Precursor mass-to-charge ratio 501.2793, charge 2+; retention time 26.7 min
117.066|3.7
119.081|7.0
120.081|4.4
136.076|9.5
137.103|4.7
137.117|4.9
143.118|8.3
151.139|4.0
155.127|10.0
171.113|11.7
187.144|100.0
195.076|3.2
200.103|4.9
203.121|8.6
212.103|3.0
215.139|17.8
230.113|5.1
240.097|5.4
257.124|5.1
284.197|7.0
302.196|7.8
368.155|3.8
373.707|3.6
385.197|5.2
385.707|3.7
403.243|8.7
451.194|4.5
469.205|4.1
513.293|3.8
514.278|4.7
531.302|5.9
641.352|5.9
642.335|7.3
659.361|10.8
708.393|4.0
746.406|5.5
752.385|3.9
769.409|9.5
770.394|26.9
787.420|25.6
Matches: {"TLQQQTFK(+8.01)": "very high, 99%"}
PTMs: a heavy SILAC label on K8
Monoisotopic mass: 1000.5433 Da
Error: +0.8 ppm
Backbone bonds with an ion: 6 of 7
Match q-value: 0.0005
Order not shown by the fragments: T1-L2
Ion assignments: a2+ (187.14) | y6-NH3+ (770.39) | y6+ (787.42) | b2+ (215.14) | y5+ (659.36) | y1+ (155.13) | y6-H2O+ (769.41) | y3+ (403.24) | y2+ (302.20) | y5-NH3+ (642.34) | y4+ (531.30) | y5-H2O+ (641.35) | internal QQ (257.12) | internal QT (230.11) | y1-H2O+ (137.12) | y4-NH3+ (514.28) | immonium F (120.08) | y4-H2O+ (513.29) | internal QT-H2O (212.10)

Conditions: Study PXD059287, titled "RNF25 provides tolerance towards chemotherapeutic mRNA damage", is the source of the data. The sample was obtained from Homo sapiens. The protease used was trypsin. Measured on Q Exactive Plus (HCD).